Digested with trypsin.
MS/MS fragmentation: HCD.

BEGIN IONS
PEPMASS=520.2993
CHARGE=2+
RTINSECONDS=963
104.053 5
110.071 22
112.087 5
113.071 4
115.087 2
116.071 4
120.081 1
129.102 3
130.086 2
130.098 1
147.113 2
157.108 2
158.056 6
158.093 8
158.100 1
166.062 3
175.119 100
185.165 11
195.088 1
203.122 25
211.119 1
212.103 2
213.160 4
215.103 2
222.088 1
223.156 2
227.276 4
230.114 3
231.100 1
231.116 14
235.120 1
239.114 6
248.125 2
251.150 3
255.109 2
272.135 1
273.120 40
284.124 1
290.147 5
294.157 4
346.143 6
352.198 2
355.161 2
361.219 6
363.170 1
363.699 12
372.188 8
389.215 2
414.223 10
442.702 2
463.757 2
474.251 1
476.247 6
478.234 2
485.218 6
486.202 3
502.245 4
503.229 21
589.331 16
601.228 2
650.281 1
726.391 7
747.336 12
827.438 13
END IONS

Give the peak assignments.
y1 = 175.12, y3 = 361.22, y4 = 476.25, y5 = 589.33, y6 = 726.39, y6++ = 363.70, y7 = 827.44, y7++ = 414.22, y8++ = 463.76, b2 = 213.16, y1-H2O = 157.11, y1-NH3 = 158.09, y4-NH3++ = 230.11, a2 = 185.17, internal TH-CO = 211.12, internal DV = 215.10, internal HL-CO = 223.16, internal TH = 239.11, internal HL = 251.15, internal THL = 352.20, imm(H) = 110.07, imm(R-NH3) = 112.09

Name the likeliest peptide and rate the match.
LVTHLDVSR, near certain, 99%

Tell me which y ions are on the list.
y1, y3, y4, y5, y6, y7 and y8.

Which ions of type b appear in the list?
b2.

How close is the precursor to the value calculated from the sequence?
The deviation from the calculated m/z of 520.2984 is +1.8 ppm.

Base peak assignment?
m/z 175.119 represents y1, namely the last residue (R), charge 1+.